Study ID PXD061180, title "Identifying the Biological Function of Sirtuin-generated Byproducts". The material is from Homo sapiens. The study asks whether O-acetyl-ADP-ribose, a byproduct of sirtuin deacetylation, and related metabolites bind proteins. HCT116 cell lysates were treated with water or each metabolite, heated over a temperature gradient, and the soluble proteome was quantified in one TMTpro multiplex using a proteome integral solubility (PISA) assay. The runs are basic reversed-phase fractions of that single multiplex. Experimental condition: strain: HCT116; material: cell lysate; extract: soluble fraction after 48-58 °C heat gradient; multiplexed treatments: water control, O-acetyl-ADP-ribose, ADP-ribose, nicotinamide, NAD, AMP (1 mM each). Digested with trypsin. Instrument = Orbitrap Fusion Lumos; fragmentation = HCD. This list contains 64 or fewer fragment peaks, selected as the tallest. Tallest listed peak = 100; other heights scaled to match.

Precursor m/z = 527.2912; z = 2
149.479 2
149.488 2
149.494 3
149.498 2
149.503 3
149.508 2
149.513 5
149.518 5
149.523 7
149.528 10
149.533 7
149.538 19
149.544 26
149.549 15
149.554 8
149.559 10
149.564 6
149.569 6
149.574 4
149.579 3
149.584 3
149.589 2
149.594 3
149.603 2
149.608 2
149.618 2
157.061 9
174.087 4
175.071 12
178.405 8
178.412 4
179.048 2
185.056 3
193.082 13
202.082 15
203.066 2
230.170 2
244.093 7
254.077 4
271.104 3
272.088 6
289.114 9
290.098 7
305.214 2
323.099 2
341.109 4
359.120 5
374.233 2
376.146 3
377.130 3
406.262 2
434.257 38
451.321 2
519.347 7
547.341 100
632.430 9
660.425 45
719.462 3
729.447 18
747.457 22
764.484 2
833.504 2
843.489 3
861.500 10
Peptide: (+304.21)-ELISNSS
Confidence in the match: fairly high, 95%
Mods: a TMTpro tag on the N-terminus
Elemental formula: C38[13C]7H77N9[15N]2O17
Calculated mass: 1052.5674 Da
Bonds covered: 5 of 6
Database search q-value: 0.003
Residues whose order the peaks leave open: none
Peak labels:
mz,ion
193.082,y2
434.257,b1
547.341,b2
660.425,b3
747.457,b4
861.500,b5
175.071,y2-18
289.114,y3-18
290.098,y3-17
376.146,y4-18
377.130,y4-17
729.447,b4-18
843.489,b5-18
406.262,a1
519.347,a2
632.430,a3
719.462,a4
833.504,a5
174.087,internal-SN-28
202.082,internal-SN
305.214,tag ion